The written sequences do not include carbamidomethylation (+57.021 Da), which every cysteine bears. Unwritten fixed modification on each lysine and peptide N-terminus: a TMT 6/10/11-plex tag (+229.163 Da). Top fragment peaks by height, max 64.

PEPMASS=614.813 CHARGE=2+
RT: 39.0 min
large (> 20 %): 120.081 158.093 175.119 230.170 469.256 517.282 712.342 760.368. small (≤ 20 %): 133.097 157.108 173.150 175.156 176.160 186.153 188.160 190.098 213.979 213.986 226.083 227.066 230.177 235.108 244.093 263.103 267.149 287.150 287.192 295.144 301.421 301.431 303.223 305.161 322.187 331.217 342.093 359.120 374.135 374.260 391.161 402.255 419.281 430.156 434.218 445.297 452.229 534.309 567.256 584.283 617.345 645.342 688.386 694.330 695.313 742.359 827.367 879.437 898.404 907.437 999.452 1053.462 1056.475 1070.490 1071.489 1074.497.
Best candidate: TADQDFFR
Chance of being right: 99%
Other candidates: none close
Mods: only the fixed ones; Chemical formula: C52[13C]4H82N13[15N]O17; Explained intensity: 82%; Bond coverage: 7 of 7; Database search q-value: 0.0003; Source protein: Microtubule-associated protein 1A (Map1a, Q9QYR6); Protein positions: 2679-2686; Protein's organism: Mus musculus; Order taken from the database: none
What each peak is: F immonium 120.081, y1-H2O 157.108, y1-NH3 158.093, y1 175.119, cleaved tag 230.170, int(DF-CO) 235.108, int(DQ) 244.093, int(DF) 263.103, int(FF-CO) 267.149, int(FF) 295.144, a1 303.223, y2-NH3 305.161, y2 322.187, b1 331.217, int(DQD) 359.120, a2 374.260, int(QDF) 391.161, b2 402.255, int(ADQD) 430.156, y3-NH3 452.229, y3 469.256, b3 517.282, y4-NH3 567.256, y4 584.283, a4 617.345, b4 645.342, y5-H2O 694.330, y5-NH3 695.313, y5 712.342, b5-H2O 742.359, b5 760.368, y6 827.367, a6 879.437, y7 898.404, b6 907.437

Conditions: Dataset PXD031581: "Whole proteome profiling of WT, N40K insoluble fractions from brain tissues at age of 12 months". This one is from Mus musculus. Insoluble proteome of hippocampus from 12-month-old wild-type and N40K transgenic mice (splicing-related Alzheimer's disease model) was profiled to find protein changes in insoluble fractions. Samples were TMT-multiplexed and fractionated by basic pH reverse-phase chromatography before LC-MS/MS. The sample: run type: fraction series; material: hippocampus; time: 12 months of age; extract: RIPA-insoluble fraction (8 M urea, 2% SDS); tmt mix: wild type and N40K transgenic; fraction: 34. Digestion was done with trypsin. Acquired on Q Exactive HF with HCD.